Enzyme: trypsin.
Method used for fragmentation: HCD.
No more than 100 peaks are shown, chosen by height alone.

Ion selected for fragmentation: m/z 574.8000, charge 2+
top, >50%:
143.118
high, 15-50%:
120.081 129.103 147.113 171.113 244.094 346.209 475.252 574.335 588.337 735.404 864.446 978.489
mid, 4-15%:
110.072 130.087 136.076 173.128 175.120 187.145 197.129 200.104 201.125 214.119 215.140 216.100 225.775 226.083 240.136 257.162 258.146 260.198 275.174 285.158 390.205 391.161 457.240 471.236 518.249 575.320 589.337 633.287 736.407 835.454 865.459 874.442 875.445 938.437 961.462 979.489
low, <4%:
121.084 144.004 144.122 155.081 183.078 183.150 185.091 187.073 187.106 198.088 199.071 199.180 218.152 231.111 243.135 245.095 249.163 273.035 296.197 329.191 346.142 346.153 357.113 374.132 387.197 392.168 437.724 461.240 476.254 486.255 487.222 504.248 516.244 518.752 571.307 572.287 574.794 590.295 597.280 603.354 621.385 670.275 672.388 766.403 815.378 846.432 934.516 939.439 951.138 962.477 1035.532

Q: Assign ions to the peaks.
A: 147.113 [y1+]; 275.174 [y2+]; 346.209 [y3+]; 475.252 [y4+]; 588.337 [y5+]; 735.404 [y6+]; 864.446 [y7+]; 978.489 [y8+]; 171.113 [b2+]; 285.158 [b3+]; 874.442 [b8+]; 129.103 [y1-H2O+]; 130.087 [y1-NH3+]; 258.146 [y2-NH3+]; 457.240 [y4-H2O+]; 571.307 [y5-NH3+]; 846.432 [y7-H2O+]; 961.462 [y8-NH3+]; 143.118 [a2+]; 257.162 [a3+]; 200.104 [AQ internal]; 214.119 [VN internal]; 215.140 [LE-CO internal]; 216.100 [NE-CO internal]; 226.083 [NE-H2O internal]; 243.135 [LE internal]; 244.094 [NE internal]; 390.205 [EFL internal]; 391.161 [NEF internal]; 461.240 [FLEA internal]; 504.248 [NEFL internal]; 120.081 [Imm-F]; 121.084 [Imm-F iso1]; 144.122 [a2+ iso1]; 245.095 [NE internal iso1]; 392.168 [NEF internal iso1]; 476.254 [y4+ iso1]; 589.337 [y5+ iso1]; 736.407 [y6+ iso1]; 875.445 [b8+ iso1]; 979.489 [y8+ iso1]

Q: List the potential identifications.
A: AVNEFLEAQK (confidence 0.99)

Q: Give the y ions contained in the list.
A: y1, y2, y3, y4, y5, y6, y7 and y8.

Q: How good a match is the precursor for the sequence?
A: Theoretical m/z 574.8009; mass error -1.6 ppm.